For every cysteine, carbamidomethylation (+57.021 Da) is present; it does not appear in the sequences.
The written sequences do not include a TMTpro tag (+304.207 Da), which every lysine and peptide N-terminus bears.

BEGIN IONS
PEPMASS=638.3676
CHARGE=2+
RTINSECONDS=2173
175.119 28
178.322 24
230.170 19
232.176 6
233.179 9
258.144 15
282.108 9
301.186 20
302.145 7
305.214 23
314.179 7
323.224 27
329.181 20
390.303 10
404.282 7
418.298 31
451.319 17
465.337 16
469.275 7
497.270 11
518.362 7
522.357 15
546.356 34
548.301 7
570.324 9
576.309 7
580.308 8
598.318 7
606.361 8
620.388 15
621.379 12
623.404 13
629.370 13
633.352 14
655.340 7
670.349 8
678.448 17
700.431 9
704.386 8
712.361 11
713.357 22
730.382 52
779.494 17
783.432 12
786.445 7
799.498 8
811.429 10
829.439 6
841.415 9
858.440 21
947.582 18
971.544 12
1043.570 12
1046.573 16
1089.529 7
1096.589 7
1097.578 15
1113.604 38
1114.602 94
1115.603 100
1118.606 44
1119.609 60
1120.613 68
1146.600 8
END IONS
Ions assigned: 175.119 is y1 +R, 576.309 is y6, 730.382 is y8 +PG, 858.440 is y9 +Q, 418.298 is b1 +L, 546.356 is b2 +Q, 700.431 is b4 +PG, 799.498 is b5 +V, 302.145 is y3-17, 713.357 is y8-17, 841.415 is y9-17, 390.303 is a1, 518.362 is a2, 629.370 is prec-18^2, 258.144 is int(VGT), 305.214 is cleaved tag
Shortlist: {"LQPGVGTSGR": 0.98}
Chemical formula: C48[13C]7H95N15[15N]2O17; Monoisotopic mass: 1274.7267 Da; Error: -4.8 ppm; Backbone bonds with an ion: 5 of 9; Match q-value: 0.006; From protein: LIX1-like protein (LIX1L, Q8IVB5); Location: 9-18; Species: Homo sapiens; Neutral mass: 1274.721 Da; Order not fixed by the main ion series: P3-G4, G6-G9

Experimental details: The sample was obtained from Homo sapiens. Sample details: strain: SK-N-BE(2)C; material: cells; medium: DMEM with 10% fetal bovine serum; mixed conditions: Regorafenib vs DMSO vehicle, DHODH shRNA knockdown vs LacZ control; fraction: fraction 7. For digestion, trypsin was used. The fragmentation method was HCD, and the measurements were made on Orbitrap Fusion Lumos.